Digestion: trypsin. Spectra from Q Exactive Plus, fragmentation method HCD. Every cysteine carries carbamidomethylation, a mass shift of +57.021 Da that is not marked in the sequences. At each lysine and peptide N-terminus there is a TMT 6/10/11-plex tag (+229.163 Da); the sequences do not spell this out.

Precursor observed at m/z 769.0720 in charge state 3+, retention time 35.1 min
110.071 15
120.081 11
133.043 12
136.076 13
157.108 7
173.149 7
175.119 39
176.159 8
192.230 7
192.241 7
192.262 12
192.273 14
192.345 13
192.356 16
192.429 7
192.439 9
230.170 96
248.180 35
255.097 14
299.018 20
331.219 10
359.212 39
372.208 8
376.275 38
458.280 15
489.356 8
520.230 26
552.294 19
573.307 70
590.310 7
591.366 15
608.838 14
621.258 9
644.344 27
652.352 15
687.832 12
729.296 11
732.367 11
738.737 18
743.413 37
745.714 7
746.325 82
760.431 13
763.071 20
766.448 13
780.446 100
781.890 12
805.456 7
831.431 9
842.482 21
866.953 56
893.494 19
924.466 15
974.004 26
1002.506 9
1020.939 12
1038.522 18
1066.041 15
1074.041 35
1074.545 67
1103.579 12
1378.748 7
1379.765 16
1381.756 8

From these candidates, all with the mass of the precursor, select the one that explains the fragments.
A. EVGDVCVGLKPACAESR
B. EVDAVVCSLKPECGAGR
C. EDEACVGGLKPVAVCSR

Choice B (EVDAVVCSLKPECGAGR). Matched b and y ions: 7 for A, 22 for B and 4 for C.

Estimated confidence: almost certain, 99%
Peak labels: immonium C(cam) at 133.043, y1-H2O at 157.108, y1 at 175.119, whole tag at 230.170, a1 at 331.219, b1 at 359.212, b2 at 458.280, y5 at 520.230, y8 2+ at 552.294, b3 at 573.307, y9 2+ at 608.838, b4 at 644.344, y10 2+ at 652.352, y7-NH3 at 729.296, y11 2+ at 732.367, b5 at 743.413, y7 at 746.325, precursor-H2O 3+ at 763.071, b10 2+ at 780.446, y13 2+ at 831.431, b6 at 842.482, y14 2+ at 866.953, b12 2+ at 893.494, y15 2+ at 924.466, y16 2+ at 974.004, b7 at 1002.506, b16 2+ at 1066.041, y8 at 1103.579